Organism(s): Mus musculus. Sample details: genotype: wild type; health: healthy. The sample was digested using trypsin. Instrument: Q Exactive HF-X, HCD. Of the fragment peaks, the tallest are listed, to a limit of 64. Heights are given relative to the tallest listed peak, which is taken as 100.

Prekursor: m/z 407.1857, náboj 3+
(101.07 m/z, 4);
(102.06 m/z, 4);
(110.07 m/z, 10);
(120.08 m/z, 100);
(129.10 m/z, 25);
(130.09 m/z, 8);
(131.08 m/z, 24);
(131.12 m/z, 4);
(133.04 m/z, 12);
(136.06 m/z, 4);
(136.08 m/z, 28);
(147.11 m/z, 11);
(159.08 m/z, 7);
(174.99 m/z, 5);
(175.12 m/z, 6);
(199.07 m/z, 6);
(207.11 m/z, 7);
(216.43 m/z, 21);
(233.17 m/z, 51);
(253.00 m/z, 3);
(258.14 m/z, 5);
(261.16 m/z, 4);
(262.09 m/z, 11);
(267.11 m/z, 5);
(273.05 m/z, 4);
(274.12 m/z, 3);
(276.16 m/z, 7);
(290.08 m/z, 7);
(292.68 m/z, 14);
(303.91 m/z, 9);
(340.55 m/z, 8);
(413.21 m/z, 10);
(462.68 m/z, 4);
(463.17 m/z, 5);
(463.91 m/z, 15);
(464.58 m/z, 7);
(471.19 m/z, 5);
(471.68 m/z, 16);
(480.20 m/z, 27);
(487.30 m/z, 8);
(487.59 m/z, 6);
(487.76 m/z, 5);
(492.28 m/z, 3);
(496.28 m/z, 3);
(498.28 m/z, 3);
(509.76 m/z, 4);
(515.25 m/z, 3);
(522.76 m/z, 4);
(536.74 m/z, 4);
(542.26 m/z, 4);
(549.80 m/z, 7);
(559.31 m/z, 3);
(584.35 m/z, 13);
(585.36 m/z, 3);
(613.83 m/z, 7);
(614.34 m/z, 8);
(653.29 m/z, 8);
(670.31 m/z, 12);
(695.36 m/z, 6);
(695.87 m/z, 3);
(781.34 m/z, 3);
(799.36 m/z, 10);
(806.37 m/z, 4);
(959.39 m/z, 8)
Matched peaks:
147.11,y1 +K
276.16,y2 +E
413.21,y3 +H
207.11,y3^2
542.26,y4 +E
670.31,y5 +Q
799.36,y6 +E
959.39,y7 +C[Carbamidomethyl]
480.20,y7^2
536.74,y8^2 +I
261.16,b2 +FI
129.10,y1-H2O
130.09,y1-NH3
258.14,y2-H2O
653.29,y5-NH3
781.34,y6-H2O
471.19,y7-H2O^2
471.68,y7-NH3^2
233.17,a2
262.09,internal-C[Carbamidomethyl]E-CO
267.11,internal-EH
274.12,internal-IC[Carbamidomethyl]
290.08,internal-C[Carbamidomethyl]E
101.07,Q immonium
102.06,E immonium
110.07,H immonium
120.08,F immonium
133.04,C(cam) immonium
Shortlist:
1) FIC[Carbamidomethyl]EQEHEK (0.99)
Molecular formula: C52H78N14O18S | Error: +1.1 ppm | Bonds covered: 8 of 8 | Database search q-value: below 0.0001 | Precursor neutral mass: 1218.535 Da | Stretches of unproven order: none